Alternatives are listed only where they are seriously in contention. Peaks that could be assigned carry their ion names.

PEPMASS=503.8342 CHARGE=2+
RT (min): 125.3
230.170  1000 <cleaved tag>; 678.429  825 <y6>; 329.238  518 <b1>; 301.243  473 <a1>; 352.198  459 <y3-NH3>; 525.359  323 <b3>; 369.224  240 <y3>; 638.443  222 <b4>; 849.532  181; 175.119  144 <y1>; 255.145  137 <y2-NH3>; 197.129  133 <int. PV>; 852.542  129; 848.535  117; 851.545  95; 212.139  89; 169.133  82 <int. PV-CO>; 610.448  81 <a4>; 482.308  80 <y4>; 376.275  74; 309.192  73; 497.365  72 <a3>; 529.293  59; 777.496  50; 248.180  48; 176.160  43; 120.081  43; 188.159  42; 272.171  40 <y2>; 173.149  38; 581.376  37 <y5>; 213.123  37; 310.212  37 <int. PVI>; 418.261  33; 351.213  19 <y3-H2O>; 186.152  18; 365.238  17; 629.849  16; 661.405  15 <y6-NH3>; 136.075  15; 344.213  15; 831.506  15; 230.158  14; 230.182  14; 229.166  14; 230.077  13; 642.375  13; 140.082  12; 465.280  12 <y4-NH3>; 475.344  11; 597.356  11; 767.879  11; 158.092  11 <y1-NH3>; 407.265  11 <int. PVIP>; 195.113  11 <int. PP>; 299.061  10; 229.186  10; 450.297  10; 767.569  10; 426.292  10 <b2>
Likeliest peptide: (tmt)-VPVIPPR [0.99]
Mods: a TMT 6/10/11-plex tag on the N-terminus | Chemical formula: C45[13C]4H84N11[15N]O10 | Calculated monoisotopic mass: 1005.6538 Da | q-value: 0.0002 | Source protein: Prolargin (PRELP, P51888) | Position in protein: 97-103 | Residues whose order the peaks leave open: none

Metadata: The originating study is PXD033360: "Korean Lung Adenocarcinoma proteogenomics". Sample origin: Homo sapiens. The sample: material: lung tissue; clinical group: never-smoker lung adenocarcinoma without EGFR or ALK alteration; extract: tryptic peptides, high-pH reversed-phase fraction, global proteome; fraction: 16. Protease: trypsin. Precursors were fragmented using HCD; instrument: Q Exactive.